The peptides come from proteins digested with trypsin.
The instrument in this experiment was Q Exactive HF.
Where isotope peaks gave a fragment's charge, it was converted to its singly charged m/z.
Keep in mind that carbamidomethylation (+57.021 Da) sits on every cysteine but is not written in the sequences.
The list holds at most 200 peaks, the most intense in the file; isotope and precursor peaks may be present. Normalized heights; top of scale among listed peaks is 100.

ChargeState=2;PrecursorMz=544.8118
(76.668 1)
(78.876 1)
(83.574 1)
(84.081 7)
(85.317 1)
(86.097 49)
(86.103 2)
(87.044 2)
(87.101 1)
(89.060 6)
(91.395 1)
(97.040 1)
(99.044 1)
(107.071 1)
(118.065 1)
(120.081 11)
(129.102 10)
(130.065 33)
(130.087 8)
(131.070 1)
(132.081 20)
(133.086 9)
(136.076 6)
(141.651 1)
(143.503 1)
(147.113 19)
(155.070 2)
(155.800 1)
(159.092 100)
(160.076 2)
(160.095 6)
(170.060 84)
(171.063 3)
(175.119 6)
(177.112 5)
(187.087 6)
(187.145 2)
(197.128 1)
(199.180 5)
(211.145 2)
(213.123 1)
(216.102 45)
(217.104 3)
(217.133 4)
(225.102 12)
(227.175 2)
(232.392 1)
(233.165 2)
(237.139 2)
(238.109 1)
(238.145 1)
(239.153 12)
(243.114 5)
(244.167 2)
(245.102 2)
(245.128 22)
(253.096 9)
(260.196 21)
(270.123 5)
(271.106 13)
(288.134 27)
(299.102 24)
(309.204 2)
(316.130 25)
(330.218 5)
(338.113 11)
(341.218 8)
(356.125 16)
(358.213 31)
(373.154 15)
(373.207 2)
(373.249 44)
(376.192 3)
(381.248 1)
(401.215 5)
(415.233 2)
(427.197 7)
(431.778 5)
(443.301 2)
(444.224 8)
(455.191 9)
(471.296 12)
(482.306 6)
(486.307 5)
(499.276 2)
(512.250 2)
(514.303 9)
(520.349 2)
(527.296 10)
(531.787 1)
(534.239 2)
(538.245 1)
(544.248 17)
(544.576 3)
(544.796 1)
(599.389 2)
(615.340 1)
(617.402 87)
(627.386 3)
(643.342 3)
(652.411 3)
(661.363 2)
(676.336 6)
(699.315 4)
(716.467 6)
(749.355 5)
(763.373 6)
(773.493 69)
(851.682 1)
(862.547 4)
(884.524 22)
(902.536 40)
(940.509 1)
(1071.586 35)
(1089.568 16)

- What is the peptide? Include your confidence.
  WEGVPFILK
ID confidence: 0.99

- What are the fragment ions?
  84.081 [imm(K-NH3)], 86.097 [imm(L/I)], 87.101 [imm(L/I) M+1], 120.081 [imm(F)], 129.102 [y(1)-H2O], 130.087 [y(1)-NH3], 147.113 [y(1)], 159.092 [imm(W)], 160.095 [imm(W) M+1], 197.128 [int(VP)], 199.180 [int(IL-CO)], 217.133 [int(PF-CO)], 227.175 [int(IL)], 245.128 [int(PF)], 260.196 [y(2)], 288.134 [a(2)], 309.204 [y(5)++], 316.130 [b(2)], 358.213 [int(PFI)], 373.154 [b(3)], 471.296 [int(PFIL)], 520.349 [y(4)], 617.402 [y(5)], 716.467 [y(6)], 773.493 [y(7)], 884.524 [y(8)-H2O], 902.536 [y(8)]

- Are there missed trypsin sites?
  None were missed.

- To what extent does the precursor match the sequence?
  Expected m/z 544.8106; deviation +2.2 ppm.